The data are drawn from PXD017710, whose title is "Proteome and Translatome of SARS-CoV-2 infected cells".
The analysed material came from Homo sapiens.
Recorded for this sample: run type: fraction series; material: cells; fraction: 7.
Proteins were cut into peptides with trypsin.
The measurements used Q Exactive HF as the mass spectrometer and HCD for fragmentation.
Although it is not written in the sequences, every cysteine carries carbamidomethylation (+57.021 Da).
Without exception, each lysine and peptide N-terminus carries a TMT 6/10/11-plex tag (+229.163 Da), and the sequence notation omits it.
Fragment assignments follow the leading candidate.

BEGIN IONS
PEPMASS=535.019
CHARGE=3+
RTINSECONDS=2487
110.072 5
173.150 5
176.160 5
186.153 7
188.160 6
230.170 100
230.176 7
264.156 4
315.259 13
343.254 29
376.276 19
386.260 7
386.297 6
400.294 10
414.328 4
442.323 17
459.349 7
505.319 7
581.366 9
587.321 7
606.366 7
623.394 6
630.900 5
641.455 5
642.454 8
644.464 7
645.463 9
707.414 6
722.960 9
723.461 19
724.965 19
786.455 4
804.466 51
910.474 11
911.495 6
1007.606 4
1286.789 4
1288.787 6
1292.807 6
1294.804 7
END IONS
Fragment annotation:
y1 +K: 376.28
y2 +E: 505.32
y3 +T: 606.37
y4 +T: 707.41
y5 +P: 804.47
y6²⁺ +K: 581.37
y7²⁺ +V: 630.90
b1 +L: 343.25
b2 +V: 442.32
b3²⁺ +K: 400.29
y5-H2O: 786.46
a1: 315.26
a2: 414.33
whole tag: 230.17
Likeliest peptide: LVKPTTEK - 0.99
Modifications: only the fixed ones
Formula: C65[13C]12H134N13[15N]3O19
Calculated mass: 1602.0325 Da
Intensity explained: 60%
Backbone bonds with an ion: 7 of 7
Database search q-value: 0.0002
From protein: Ubiquitin-like modifier-activating enzyme 6 (UBA6, A0AVT1)
Species: Homo sapiens